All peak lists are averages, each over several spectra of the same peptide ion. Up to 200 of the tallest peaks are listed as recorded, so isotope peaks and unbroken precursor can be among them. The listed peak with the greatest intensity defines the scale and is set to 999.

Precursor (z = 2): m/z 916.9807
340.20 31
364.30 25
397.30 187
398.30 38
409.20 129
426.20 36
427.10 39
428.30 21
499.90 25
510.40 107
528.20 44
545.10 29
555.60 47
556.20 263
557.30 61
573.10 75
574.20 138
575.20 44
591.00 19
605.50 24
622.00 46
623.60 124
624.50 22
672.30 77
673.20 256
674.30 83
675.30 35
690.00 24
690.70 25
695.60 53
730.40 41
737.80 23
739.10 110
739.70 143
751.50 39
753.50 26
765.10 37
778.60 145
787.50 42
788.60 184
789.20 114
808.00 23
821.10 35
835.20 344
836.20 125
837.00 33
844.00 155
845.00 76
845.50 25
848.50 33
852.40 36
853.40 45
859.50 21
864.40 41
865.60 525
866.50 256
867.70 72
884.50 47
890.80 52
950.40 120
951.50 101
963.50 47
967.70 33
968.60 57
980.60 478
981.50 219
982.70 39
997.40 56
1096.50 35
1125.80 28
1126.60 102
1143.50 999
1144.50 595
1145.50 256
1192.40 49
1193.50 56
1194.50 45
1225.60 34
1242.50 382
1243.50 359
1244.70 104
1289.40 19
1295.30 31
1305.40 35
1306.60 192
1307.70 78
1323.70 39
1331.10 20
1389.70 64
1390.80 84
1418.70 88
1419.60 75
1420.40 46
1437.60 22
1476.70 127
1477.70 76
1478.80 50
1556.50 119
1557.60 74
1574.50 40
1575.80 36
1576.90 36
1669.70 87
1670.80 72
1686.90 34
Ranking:
1) QEVSFVYDNQLLHLK (firm, 99%)
Modified residues: none; Elemental formula: C84H129N21O25; Calculated mass: 1831.9468 Da; Intensity explained: 67%; Cleavages seen: 11 of 14; Protein: Membrane-bound lysozyme inhibitor of C-type lysozyme (mliC, P28224); Position in protein: 51-65; Organism: Escherichia coli; Order taken from the database: Q1-E2, H13-K15
Peak assignments: 1143.50 = y9, 1144.50 = y9 iso1, 865.60 = y7, 980.60 = y8, 1242.50 = y10, 1243.50 = y10 iso1, 835.20 = b14-H2O²⁺ or b7-H2O, 673.20 = b6-NH3, 866.50 = y7 iso1, 981.50 = y8 iso1, 1306.60 = b11-NH3, 397.30 = y3, 788.60 = y13²⁺, 844.00 = b14²⁺ or y14-H2O²⁺, 574.20 = b5-NH3, 1476.70 = y12, 623.60 = y5, 950.40 = b8-H2O, 739.10 = y12²⁺, 510.40 = y4, 1126.60 = y9-NH3, 1418.70 = b12-H2O, 674.30 = b6-NH3 iso1, 1307.70 = b11-NH3 iso1, 672.30 = b6-H2O, 1477.70 = y12 iso1, 1389.70 = y11, 968.60 = b8, 1193.50 = b10-NH3, 963.50 = y8-NH3, 1194.50 = b10-NH3 iso1, 853.40 = b7, 575.20 = b5-NH3 iso1, 427.10 = b4-NH3, 751.50 = y6, 1323.70 = b11, 398.30 = y3 iso1, 426.20 = b4-H2O, 1576.90 = y13 iso1, 1575.80 = y13, 1225.60 = y10-NH3, 848.50 = y7-NH3, 340.20 = b3-NH3, 605.50 = y5-H2O, 624.50 = y5 iso1

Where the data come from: The analysed material came from Escherichia coli. Fragmentation used: CID. The fragment scans are low resolution (about ±0.5 m/z).